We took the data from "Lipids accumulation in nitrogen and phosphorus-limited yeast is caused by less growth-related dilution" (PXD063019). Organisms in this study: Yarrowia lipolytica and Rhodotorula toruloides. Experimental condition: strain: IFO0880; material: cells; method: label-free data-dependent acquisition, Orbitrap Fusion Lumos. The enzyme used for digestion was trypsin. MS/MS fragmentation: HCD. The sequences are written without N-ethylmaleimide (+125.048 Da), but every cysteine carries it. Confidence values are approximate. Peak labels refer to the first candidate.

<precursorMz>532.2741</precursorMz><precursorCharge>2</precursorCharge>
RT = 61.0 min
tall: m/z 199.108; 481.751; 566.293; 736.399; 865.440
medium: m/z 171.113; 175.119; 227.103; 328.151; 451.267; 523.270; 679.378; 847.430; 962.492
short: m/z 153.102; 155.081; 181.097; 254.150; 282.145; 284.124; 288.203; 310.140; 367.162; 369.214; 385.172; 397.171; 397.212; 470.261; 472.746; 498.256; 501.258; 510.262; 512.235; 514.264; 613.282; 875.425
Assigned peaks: y1 +R at 175.119; y2 +L at 288.203; y3 +Y at 451.267; y4 +D at 566.293; y5 +I at 679.378; y6 +G at 736.399; y7 +E at 865.440; y8 +P at 962.492; y8^2+ at 481.751; b2 +TP at 199.108; b3 +E at 328.151; b4 +G at 385.172; b5 +I at 498.256; b6 +D at 613.282; y7-18 at 847.430; y8-18^2+ at 472.746; b2-18 at 181.097; b3-18 at 310.140; b4-18 at 367.162; a2 at 171.113; a5 at 470.261; precursor-18^2+ at 523.270; internal PE at 227.103; internal PEG at 284.124; internal PEGID at 512.235
Match: TPEGIDYLR 99%
PTMs: none | Calculated monoisotopic mass: 1062.5346 Da | Precursor mass error: -0.9 ppm | Explained intensity: 96% | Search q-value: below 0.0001 | Measured neutral mass: 1062.534 Da | Cleavage: one end was not made by the enzyme | Order not shown by the fragments: none